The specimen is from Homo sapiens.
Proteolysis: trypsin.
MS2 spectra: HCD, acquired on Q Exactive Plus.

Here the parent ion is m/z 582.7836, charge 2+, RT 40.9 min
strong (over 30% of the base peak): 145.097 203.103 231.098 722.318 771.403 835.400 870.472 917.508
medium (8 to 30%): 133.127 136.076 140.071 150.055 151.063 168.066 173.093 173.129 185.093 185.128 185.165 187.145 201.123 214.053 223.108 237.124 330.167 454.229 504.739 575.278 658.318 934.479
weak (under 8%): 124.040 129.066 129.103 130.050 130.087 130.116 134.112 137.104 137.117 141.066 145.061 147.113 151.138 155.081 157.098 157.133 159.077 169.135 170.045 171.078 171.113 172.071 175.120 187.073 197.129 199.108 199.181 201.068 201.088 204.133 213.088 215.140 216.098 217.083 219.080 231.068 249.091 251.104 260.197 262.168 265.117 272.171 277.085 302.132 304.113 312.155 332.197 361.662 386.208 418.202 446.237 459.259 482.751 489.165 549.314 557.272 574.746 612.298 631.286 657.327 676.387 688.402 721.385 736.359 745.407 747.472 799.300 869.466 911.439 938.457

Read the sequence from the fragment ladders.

Precursor m/z 582.7836 at 2+ works out to 1163.553 Da neutral mass.

y ions read from the C-terminal end; the starting point is water plus a proton (19.018):
y1 185.128: +166.110 = R(+10.01)
y2 332.197: +147.069 = F
y3 446.237: +114.040 = N
y4 575.278: +129.041 = E
y5 722.318: +147.040 = M(+15.99)
y6 835.400: +113.082 = L/I
y7 934.479: +99.079 = V
Remaining mass between the last y ion and MH+: 230.08 = a mass that would fit E + T

Reading the b ions from the N-terminus, with a proton (1.007) as the start:
b2 231.098: +230.091 = a mass that would fit E + T, or M + V
b3 330.167: +99.069 = V

These steps get as far as (230.091 Da)VLM[+15.9949]ENFR[+10.0083], leaving the gaps open. L stands for leucine or isoleucine, which have the same mass.

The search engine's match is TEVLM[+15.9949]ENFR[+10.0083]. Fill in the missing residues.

TE accounts for the 230.091 gap (calc. 230.090).
Peptide mass: 1163.552 Da (calculated).

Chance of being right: 99%
Annotation: 231.098: b2+, 203.103: a2+, 771.403: y6-CH4SO+, 870.472: y7-CH4SO+, 835.400: y6+, 722.318: y5+, 658.318: y5-CH4SO+, 934.479: y7+, 575.278: y4+, 330.167: b3+, 185.128: y1+, 418.202: y6++, 446.237: y3+, 332.197: y2+, 557.272: y4-H2O+, 312.155: b3-H2O+, 213.088: b2-H2O+, 361.662: y5++, 386.208: y6-CH4SO++